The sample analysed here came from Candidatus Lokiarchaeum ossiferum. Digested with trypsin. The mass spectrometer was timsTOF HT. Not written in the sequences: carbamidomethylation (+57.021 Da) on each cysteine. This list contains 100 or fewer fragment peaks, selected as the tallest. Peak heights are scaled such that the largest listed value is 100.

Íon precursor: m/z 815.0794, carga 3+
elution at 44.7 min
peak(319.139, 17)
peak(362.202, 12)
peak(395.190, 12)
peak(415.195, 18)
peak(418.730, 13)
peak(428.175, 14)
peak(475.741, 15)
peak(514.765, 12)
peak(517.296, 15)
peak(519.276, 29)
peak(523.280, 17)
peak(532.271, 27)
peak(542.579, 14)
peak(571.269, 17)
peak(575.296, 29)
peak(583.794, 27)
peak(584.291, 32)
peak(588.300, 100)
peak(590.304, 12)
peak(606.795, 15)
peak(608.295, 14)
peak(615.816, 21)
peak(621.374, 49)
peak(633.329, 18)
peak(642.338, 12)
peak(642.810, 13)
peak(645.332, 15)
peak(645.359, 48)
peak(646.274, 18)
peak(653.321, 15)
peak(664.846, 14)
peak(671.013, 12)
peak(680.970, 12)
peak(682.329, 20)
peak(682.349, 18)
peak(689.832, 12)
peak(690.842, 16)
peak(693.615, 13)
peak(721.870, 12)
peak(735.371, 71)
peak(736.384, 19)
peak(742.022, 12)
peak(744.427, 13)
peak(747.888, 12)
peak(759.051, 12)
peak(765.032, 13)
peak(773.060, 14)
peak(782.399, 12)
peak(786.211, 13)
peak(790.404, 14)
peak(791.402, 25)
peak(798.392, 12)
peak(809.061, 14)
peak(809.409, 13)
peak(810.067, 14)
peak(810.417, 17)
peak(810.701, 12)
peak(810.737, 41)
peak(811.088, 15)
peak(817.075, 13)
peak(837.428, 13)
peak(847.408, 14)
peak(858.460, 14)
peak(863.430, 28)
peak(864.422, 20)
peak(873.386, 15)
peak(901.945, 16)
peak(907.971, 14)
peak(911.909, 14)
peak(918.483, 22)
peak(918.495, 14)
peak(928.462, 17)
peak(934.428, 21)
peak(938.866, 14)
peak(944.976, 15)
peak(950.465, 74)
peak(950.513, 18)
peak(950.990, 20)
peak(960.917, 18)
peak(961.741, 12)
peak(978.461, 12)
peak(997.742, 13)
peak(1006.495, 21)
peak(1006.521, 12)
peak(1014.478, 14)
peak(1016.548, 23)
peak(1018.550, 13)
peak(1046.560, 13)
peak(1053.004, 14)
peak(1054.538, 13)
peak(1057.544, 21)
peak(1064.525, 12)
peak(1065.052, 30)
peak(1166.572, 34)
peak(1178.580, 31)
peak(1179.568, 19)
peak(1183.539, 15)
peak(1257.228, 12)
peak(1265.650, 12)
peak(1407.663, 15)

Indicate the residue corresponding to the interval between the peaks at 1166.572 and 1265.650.
The observed gap, 99.078, agrees with the residue mass of valine (V), 99.068.

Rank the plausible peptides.
HGTVLINTNSEVDLSQFPENTK (99%)

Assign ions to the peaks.
362.202,y3
588.300,y5
735.371,y6
863.430,y7
950.465,y8
475.741,y8 2+
532.271,y9 2+
1178.580,y10
911.909,y16 2+
621.374,b6
418.730,b8 2+
950.513,b9
519.276,b10 2+
1166.572,b11
583.794,b11 2+
1265.650,b12
633.329,b12 2+
690.842,b13 2+
928.462,b17 2+
571.269,y5-NH3
682.329,b13-NH3 2+
782.399,b15-NH3 2+
809.061,precursor-H2O 3+
809.409,precursor-NH3 3+
584.291,b11 2+ isotope

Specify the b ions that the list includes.
b6, b8, b9, b10, b11, b12, b13 and b17.

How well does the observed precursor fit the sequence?
Calculation gives m/z 815.0748, hence an error of +5.6 ppm.